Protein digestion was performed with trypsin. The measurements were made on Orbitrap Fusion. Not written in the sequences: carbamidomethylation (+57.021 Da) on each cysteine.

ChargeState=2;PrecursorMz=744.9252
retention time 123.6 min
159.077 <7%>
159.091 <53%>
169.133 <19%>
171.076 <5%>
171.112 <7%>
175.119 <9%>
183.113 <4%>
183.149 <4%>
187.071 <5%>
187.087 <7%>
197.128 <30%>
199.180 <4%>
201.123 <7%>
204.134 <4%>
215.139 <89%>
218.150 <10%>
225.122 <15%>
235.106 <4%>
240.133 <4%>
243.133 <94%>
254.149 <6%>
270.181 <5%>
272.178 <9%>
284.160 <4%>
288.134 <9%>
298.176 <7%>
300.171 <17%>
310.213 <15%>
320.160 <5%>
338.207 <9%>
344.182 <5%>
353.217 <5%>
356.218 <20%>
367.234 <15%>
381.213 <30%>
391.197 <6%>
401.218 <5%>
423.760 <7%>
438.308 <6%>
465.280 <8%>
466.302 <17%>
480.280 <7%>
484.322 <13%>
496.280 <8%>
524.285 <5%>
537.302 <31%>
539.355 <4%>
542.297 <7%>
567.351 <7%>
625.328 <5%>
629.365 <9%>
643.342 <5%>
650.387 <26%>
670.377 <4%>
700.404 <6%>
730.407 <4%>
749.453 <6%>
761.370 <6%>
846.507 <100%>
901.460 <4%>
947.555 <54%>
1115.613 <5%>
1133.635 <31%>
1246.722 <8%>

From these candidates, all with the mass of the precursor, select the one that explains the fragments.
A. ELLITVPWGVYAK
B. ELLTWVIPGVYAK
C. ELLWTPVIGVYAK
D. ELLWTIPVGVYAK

It's C: ELLWTPVIGVYAK.

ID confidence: almost certain, 99%
Fragment matches: 218.15 (y2), 381.21 (y3), 480.28 (y4), 537.30 (y5), 650.39 (y6), 749.45 (y7), 846.51 (y8), 423.76 (y8++), 947.56 (y9), 1133.64 (y10), 1246.72 (y11), 243.13 (b2), 356.22 (b3), 542.30 (b4), 643.34 (b5), 201.12 (y2-NH3), 465.28 (y9-H2O++), 1115.61 (y10-H2O), 225.12 (b2-H2O), 338.21 (b3-H2O), 524.29 (b4-H2O), 625.33 (b5-H2O), 215.14 (a2), 169.13 (int. PV-CO), 171.11 (int. IG), 197.13 (int. PV), 235.11 (int. YA), 270.18 (int. VIG), 288.13 (int. WT), 298.18 (int. TPV), 300.17 (int. LW), 310.21 (int. PVI), 320.16 (int. GVY), 367.23 (int. PVIG), 391.20 (int. GVYA), 401.22 (int. LWT), 466.30 (int. PVIGV), 629.37 (int. PVIGVY), 159.09 (imm. W)